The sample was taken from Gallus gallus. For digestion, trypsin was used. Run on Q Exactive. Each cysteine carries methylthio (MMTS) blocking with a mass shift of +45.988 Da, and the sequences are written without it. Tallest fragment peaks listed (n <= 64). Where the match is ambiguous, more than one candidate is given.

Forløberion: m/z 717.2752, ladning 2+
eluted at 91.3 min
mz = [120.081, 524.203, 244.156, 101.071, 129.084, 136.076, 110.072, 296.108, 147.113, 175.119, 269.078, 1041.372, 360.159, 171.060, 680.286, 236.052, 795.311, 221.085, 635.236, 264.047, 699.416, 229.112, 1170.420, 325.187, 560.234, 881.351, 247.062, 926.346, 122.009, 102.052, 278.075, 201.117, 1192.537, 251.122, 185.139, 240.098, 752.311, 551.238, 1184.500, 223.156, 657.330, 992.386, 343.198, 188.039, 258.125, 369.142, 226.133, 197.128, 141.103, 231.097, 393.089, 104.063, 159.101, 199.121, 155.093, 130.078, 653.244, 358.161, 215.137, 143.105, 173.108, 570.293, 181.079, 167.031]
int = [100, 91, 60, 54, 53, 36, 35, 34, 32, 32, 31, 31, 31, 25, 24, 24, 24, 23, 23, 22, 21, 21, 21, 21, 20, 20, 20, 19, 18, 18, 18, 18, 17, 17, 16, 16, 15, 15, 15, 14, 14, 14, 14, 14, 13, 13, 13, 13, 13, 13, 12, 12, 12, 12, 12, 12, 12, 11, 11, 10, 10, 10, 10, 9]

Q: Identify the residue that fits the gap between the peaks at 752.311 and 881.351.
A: Delta = 129.040; match: glutamate (E) (residue mass 129.043).

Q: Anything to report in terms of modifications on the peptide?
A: Modifications to report: none.

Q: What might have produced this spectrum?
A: FCQQEVEPMCK (firm, 99%)

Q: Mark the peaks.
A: 120.08 -> imm(F); 524.20 -> y_4; 101.07 -> imm(Q); 296.11 -> y_2; 147.11 -> y_1; 269.08 -> a_2; 635.24 -> y_5-H2O; 560.23 -> y_9-H2O(2+); 881.35 -> y_7; 752.31 -> y_6; 992.39 -> y_8-NH3; 653.24 -> y_5; 358.16 -> EVE internal

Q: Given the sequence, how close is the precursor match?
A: Error +2.9 ppm vs. calculated m/z 717.2732.

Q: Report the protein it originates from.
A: ubiquitinyl hydrolase 1 (OTUB1, A0A8V0X5G9), residues 274 to 284.